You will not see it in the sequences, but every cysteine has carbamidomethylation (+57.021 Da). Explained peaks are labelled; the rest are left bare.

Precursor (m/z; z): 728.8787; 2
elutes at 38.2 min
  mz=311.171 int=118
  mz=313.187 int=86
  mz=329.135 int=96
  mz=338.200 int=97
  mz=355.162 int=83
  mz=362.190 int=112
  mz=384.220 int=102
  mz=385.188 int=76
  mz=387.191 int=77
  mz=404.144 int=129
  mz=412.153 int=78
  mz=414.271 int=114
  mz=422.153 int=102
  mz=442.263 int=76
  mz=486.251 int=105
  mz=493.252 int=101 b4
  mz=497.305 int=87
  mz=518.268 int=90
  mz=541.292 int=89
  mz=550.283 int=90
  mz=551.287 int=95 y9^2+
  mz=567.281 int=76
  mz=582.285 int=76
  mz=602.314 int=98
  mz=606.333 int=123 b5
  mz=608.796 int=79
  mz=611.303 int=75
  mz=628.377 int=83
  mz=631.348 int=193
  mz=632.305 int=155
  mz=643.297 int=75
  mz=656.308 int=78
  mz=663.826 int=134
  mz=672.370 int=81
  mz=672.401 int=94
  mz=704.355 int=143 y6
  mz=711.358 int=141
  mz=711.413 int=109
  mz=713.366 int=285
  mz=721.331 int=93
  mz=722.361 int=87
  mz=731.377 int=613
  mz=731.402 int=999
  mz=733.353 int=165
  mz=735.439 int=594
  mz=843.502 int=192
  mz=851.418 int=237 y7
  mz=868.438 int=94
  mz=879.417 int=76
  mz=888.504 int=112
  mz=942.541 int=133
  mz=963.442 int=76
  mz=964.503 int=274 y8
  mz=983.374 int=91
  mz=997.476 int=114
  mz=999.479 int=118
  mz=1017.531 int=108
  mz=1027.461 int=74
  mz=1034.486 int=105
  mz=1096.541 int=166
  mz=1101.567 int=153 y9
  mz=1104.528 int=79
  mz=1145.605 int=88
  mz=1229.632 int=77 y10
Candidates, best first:
1) NIQHLFAESELR: fairly confident
Mods: none
Mass error: -2.9 ppm
Cleavages seen: 5 of 11
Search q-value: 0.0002
Neutral mass: 1455.743 Da
Order not fixed by the main ion series: N1-I2, A7-R12

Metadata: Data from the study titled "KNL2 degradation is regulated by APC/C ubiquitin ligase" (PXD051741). Source organism: Arabidopsis thaliana. Sample details: extract: IgG bead affinity purification, in-gel tryptic digest. Peptides were generated by digestion with trypsin. Mass spectrometer: maXis.